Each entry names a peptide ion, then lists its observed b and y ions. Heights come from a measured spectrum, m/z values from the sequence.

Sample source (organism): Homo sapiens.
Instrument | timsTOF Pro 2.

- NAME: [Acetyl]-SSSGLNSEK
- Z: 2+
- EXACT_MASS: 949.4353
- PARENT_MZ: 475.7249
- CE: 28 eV
#Product m/z|Int.|ion
363.187|0.740|y3
477.230|0.401|y4
590.314|0.836|y5
647.336|0.537|y6
734.368|1.000|y7
821.400|0.418|y8
$$$$

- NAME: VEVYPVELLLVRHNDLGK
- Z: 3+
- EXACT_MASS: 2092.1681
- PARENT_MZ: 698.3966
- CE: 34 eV
#Product m/z|Int.|ion
229.118|0.490|b2
317.218|0.314|y3
328.187|0.321|b3
491.250|0.311|b4
546.288|0.209|y5
582.846|0.395|y10^2+
588.303|0.297|b5
639.388|0.287|y11^2+
683.347|0.274|y6
703.909|0.399|y12^2+
753.444|0.399|y13^2+
801.970|1.000|y14^2+
839.448|0.567|y7
883.502|0.483|y15^2+
933.036|0.905|y16^2+
938.517|0.203|y8
997.557|0.341|y17^2+
1051.601|0.321|y9
1164.685|0.084|y10
1277.769|0.142|y11
1406.811|0.226|y12
$$$$

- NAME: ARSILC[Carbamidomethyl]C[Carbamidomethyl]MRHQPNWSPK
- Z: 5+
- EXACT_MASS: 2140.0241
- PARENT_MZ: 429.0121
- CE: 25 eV
#Product m/z|Int.|ion
259.142|1.000|y4^2+
315.178|0.667|b3
364.690|0.524|y6^2+
428.262|0.461|b4
517.277|0.314|y4
720.835|0.593|y11^2+
728.373|0.240|y6
800.850|0.476|y12^2+
$$$$

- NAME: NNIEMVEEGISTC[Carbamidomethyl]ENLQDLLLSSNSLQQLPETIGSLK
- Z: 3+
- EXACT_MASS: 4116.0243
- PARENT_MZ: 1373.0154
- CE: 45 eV
#Product m/z|Int.|ion
347.229|0.657|y3
404.250|0.701|y4
471.220|0.525|b4
517.334|0.489|y5
607.343|0.628|y11^2+
618.382|0.584|y6
701.329|0.577|b6
830.371|1.000|b7
844.477|0.503|y8
851.455|0.569|y16^2+
907.997|0.621|y17^2+
957.562|0.547|y9
959.414|0.445|b8
1085.620|0.153|y10
1213.679|0.234|y11
1216.551|0.241|b11
1256.187|0.350|y23^2+
1326.763|0.474|y12
1494.763|0.752|y27^2+
1614.870|0.431|y15
1644.337|0.562|y30^2+
$$$$

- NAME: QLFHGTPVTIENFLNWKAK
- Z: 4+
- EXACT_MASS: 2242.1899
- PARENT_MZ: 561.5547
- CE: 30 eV
#Product m/z|Int.|ion
346.245|0.470|y3
389.218|0.078|b3
453.763|0.151|y7^2+
491.261|0.384|b9^2+
510.785|0.405|y8^2+
526.277|0.211|b4
532.324|1.000|y4
547.803|0.634|b10^2+
575.306|0.405|y9^2+
612.325|0.694|b11^2+
631.848|0.642|y10^2+
646.367|0.720|y5
682.372|0.642|y11^2+
684.346|0.509|b6
731.906|0.388|y12^2+
759.451|0.496|y6
780.433|0.371|y13^2+
856.444|0.228|b15^2+
880.468|0.297|b8
906.520|0.371|y7
981.515|0.625|b9
1013.531|0.362|b17^2+
1020.562|0.396|y8
1149.605|0.185|y9
1262.689|0.297|y10
1363.737|0.155|y11
1462.805|0.099|y12
$$$$

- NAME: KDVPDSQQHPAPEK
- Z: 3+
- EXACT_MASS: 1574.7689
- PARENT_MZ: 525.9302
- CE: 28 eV
#Product m/z|Int.|ion
343.198|0.266|b3
373.208|0.386|y3
444.245|0.255|y4
511.257|0.603|y9^2+
518.246|0.323|b9^2+
541.298|0.613|y5
555.277|0.358|b5
568.770|0.621|y10^2+
602.291|0.518|b11^2+
617.297|1.000|y11^2+
666.831|0.429|y12^2+
678.357|0.337|y6
715.339|0.713|b13^2+
724.344|0.298|y13^2+
770.368|0.266|b7
806.416|0.294|y7
898.427|0.223|b8
1035.485|0.156|b9
1203.575|0.227|b11
$$$$

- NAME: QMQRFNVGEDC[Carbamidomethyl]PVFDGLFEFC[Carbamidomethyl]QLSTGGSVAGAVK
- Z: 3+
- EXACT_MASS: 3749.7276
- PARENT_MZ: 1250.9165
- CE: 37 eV
#Product m/z|Int.|ion
445.277|0.839|y5
846.468|0.441|y10
854.882|0.491|b14^2+
912.396|0.890|b15^2+
1046.584|0.568|y12
1090.510|0.322|b9
1095.530|1.000|y21^2+
1174.643|0.508|y13
1334.673|0.483|y14
$$$$

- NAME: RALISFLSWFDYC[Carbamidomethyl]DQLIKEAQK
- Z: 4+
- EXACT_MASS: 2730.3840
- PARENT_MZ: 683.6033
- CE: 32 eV
#Product m/z|Int.|ion
341.230|0.480|b3
346.208|0.554|y3
475.251|0.644|y4
541.346|0.378|b5
603.346|0.802|y5
616.819|0.508|y10^2+
688.414|0.469|b6
698.350|0.661|y11^2+
716.430|0.333|y6
755.864|0.565|y12^2+
801.498|0.339|b7
829.398|1.000|y13^2+
830.403|0.644|b13^2+
888.530|0.311|b8
922.438|0.859|y14^2+
957.573|0.282|y8
965.954|0.661|y15^2+
1072.600|0.424|y9
1074.609|0.554|b9
1232.630|0.339|y10
$$$$

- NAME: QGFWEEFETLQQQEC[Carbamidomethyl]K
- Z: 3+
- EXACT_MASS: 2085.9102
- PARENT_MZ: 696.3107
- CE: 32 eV
#Product m/z|Int.|ion
307.143|0.531|y2
333.156|0.651|b3
410.685|0.863|y6^2+
436.186|0.194|y3
467.227|0.394|y7^2+
517.750|0.863|y8^2+
519.235|0.217|b4
564.245|0.554|y4
582.272|0.451|y9^2+
648.278|0.417|b5
692.303|1.000|y5
777.320|0.875|b6
820.362|0.789|y6
924.389|0.377|b7
933.446|0.588|y7
1034.494|0.423|y8
1053.431|0.537|b8
1154.479|0.634|b9
1163.536|0.571|y9
$$$$

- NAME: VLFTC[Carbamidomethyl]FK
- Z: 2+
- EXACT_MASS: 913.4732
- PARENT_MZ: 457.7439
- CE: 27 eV
#Product m/z|Int.|ion
294.181|0.324|y2
454.212|0.735|y3
555.260|0.722|y4
702.328|1.000|y5
815.412|0.613|y6
$$$$